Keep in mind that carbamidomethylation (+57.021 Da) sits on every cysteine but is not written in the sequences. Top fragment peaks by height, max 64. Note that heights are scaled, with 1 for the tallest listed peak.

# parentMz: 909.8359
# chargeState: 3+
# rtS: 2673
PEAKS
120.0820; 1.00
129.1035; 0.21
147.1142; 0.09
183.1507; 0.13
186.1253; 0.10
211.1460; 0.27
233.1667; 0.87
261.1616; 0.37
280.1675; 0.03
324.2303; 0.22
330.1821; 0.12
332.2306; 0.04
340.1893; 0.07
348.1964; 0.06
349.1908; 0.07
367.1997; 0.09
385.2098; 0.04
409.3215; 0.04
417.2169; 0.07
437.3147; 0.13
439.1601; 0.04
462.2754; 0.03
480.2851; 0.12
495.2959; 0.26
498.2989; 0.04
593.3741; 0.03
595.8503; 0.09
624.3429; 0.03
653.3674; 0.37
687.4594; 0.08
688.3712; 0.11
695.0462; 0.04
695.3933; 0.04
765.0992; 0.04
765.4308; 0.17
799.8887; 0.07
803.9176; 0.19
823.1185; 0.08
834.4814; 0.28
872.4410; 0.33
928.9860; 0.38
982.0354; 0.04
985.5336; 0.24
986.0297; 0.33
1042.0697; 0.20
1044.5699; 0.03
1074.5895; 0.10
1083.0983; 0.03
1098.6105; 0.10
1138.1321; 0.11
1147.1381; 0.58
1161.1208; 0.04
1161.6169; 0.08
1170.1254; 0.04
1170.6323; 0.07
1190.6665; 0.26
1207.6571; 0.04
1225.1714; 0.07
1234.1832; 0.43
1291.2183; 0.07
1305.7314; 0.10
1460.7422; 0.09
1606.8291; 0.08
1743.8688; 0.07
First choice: FLSSPLLILHGEDDRTVPLEYGKK - almost certain
PTMs: none
Elemental formula: C125H199N31O37
Calculated monoisotopic mass: 2726.4643 Da
Explained intensity: 87%
Cleavages seen: 16 of 23
Protein match: Protein ABHD12B (ABHD12B, Q7Z5M8)
Peak annotations: 147.1142 -> y1, 332.2306 -> y3, 495.2959 -> y4, 624.3429 -> y5, 834.4814 -> y7, 595.8503 -> y10++, 1305.7314 -> y11, 653.3674 -> y11++, 1606.8291 -> y14, 803.9176 -> y14++, 1743.8688 -> y15, 872.4410 -> y15++, 928.9860 -> y16++, 985.5336 -> y17++, 1042.0697 -> y18++, 1098.6105 -> y19++, 1147.1381 -> y20++, 1190.6665 -> y21++, 1234.1832 -> y22++, 823.1185 -> y22+++, 261.1616 -> b2, 348.1964 -> b3, 1291.2183 -> b23++, 129.1035 -> y1-H2O, 1138.1321 -> y20-H2O++, 1225.1714 -> y22-H2O++, 330.1821 -> b3-H2O, 417.2169 -> b4-H2O, 233.1667 -> a2, 183.1507 -> internal PL-CO, 186.1253 -> internal GK, 211.1460 -> internal PL, 324.2303 -> internal PLL, 340.1893 -> internal PLE, 349.1908 -> internal YGK, 385.2098 -> internal LSSP, 437.3147 -> internal PLLI, 439.1601 -> internal HGED, 687.4594 -> internal PLLILH, 688.3712 -> internal PLEYGK, 120.0820 -> imm F, 986.0297 -> y17++ isotope

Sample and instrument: Species: Homo sapiens. Digestion was done with trypsin. Ions fragmented via HCD.